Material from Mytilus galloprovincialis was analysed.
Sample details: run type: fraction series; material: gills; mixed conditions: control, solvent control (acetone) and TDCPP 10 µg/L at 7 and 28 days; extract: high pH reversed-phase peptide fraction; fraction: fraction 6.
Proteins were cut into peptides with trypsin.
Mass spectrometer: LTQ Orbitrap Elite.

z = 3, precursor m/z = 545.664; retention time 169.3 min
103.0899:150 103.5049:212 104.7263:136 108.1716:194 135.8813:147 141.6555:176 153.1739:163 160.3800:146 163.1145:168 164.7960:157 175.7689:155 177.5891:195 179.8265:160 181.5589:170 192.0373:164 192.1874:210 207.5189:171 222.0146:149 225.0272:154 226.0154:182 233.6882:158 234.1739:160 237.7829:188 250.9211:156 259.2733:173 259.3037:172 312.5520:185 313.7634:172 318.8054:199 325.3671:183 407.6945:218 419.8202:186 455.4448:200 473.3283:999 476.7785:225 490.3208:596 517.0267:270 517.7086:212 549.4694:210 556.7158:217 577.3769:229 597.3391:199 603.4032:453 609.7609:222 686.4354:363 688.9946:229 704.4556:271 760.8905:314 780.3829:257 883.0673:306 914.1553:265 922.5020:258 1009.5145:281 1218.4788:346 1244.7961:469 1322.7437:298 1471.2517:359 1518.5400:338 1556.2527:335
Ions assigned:
473.3283 y2
490.3208 b2
603.4032 b3
704.4556 b4
686.4354 b4-H2O
Ranking:
1) (tmt)-LFLTLETDPK(tmt) 90%
Chemical formula: C71[13C]8H129N13[15N]2O21
Bond coverage: 4 of 9